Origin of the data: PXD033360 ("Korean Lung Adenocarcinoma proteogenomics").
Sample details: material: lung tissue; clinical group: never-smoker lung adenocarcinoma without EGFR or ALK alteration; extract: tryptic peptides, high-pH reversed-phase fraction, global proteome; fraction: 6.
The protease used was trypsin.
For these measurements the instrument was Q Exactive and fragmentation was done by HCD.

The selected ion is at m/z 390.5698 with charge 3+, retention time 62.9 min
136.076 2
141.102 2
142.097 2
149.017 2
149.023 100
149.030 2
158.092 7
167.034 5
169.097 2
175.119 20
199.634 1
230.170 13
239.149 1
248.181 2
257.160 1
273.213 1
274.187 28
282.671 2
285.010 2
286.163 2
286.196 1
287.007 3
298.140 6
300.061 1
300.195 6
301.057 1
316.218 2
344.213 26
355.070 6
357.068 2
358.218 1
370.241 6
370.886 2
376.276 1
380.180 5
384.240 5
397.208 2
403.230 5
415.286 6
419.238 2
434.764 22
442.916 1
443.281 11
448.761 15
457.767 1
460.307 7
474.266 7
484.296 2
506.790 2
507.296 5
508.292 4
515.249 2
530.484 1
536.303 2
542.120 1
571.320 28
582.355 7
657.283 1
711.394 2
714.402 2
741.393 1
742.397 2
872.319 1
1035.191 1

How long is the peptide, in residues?
Residue count: 8.

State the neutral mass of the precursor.
Evaluating 3 × (m/z − 1.00728) gives 1168.688 Da.

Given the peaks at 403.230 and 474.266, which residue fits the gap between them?
The step is 71.036; alanine (A) has residue mass 71.037 and matches it.

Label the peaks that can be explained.
internal PA-CO = 141.102; y1-NH3+ = 158.092; internal PA = 169.097; y1+ = 175.119; whole tag = 230.170; y2-NH3+ = 257.160; y2+ = 274.187; y5++ = 286.163; internal PAE = 298.140; b3++ = 300.195; a1+ = 316.218; b1+ = 344.213; b5++ = 384.240; internal PAEV = 397.208; y3+ = 403.230; a2+ = 415.286; b2+ = 443.281; b6++ = 448.761; y4+ = 474.266; y5+ = 571.320; b3-NH3+ = 582.355

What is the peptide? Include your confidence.
[TMT6plex]-NVRPAEVR - near certain

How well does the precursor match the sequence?
Calc. m/z 390.5699, error -0.3 ppm.